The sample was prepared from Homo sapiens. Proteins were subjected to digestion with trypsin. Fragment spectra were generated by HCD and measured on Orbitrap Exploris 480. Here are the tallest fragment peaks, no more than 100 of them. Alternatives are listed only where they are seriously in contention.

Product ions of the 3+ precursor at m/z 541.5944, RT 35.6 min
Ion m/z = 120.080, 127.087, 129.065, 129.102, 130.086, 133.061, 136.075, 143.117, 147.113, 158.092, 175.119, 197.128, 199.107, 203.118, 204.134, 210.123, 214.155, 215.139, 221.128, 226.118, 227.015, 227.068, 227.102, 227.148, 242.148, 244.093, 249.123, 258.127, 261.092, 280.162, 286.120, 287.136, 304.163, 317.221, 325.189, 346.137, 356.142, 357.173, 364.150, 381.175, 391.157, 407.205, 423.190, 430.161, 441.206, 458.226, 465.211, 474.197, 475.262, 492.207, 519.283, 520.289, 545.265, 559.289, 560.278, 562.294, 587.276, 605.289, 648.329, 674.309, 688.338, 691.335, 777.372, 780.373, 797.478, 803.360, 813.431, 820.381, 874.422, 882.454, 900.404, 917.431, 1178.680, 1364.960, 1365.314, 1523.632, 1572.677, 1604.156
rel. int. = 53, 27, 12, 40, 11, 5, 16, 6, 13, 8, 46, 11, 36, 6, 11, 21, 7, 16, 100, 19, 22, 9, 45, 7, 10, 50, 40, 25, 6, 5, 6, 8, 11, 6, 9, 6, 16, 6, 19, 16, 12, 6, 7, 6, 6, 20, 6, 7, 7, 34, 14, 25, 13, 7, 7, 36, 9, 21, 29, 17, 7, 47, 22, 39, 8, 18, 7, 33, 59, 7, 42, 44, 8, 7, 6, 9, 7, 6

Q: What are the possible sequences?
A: TFDQLTPEESK[+43.0058]ER (0.90)

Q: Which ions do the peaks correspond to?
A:
imm(F): 120.080
y1-17: 158.092
y1: 175.119
int. LT-18: 197.128
int. TP: 199.107
int. QL-28: 214.155
int. LT: 215.139
a2: 221.128
int. PE: 227.102
int. QL: 242.148
int. DQ: 244.093
b2: 249.123
y2-17: 287.136
y2: 304.163
b3-18: 346.137
int. PEE: 356.142
int. DQL: 357.173
b3: 364.150
int. FDQ: 391.157
int. DQLT: 458.226
b4-18: 474.197
y3: 475.262
b4: 492.207
y4-17: 545.265
y4: 562.294
b5-18: 587.276
b5: 605.289
y5-17: 674.309
y5: 691.335
y6: 820.381
y7-17: 900.404
y7: 917.431

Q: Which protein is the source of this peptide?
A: Calumenin (CALU, O43852), residues 60 to 72.

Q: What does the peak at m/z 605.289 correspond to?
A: m/z 605.289 is assigned as b5, that is, the first 5 residues (TFDQL), charge 1+.